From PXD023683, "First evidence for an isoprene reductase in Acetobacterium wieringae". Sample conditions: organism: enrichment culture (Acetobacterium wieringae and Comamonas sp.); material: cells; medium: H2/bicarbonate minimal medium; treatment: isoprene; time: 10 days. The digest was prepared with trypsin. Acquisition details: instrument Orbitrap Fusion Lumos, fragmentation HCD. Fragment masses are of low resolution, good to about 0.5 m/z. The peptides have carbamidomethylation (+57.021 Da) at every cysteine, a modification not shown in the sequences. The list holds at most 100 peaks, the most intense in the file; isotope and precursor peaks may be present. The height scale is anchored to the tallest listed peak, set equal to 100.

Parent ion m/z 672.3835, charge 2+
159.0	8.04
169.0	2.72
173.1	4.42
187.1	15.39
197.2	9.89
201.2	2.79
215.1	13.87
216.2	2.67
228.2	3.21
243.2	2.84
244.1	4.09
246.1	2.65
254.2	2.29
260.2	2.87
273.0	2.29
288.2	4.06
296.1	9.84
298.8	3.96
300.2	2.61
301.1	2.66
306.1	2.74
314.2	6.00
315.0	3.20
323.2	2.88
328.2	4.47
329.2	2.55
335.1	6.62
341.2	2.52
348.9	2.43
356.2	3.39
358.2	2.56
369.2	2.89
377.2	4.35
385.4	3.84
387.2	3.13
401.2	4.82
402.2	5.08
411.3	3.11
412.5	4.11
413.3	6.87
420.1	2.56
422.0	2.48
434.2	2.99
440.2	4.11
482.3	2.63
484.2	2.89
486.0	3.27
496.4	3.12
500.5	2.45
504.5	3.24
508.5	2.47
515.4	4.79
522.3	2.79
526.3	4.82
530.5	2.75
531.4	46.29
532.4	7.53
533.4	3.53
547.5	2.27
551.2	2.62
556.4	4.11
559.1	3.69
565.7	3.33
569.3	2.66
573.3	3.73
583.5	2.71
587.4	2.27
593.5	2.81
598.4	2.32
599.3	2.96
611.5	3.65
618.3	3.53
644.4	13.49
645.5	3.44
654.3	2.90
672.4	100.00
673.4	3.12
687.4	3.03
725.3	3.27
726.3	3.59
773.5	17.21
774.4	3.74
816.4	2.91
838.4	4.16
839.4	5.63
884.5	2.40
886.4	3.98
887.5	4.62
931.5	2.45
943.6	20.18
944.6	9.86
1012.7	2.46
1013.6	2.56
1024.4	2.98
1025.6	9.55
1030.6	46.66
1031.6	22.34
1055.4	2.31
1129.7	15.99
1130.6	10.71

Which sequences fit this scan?
  LTVSGLEIPVGMK (0.99)

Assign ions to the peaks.
mz,ion
187.1,a2
197.2,b2-H2O
215.1,b2
260.2,y2-H2O
296.1,b3-H2O
314.2,b3
335.1,y3
401.2,b4
434.2,y4
440.2,b5-H2O
531.4,y5
532.4,y5+i
556.4,y11-H2O^2
644.4,y6
645.5,y6+i
773.5,y7
774.4,y7+i
886.4,y8
943.6,y9
944.6,y9+i
1013.6,y10-NH3
1030.6,y10
1031.6,y10+i
1129.7,y11
1130.6,y11+i

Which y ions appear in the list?
y3, y4, y5, y6, y7, y8, y9, y10 and y11.

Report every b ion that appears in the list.
b2, b3 and b4.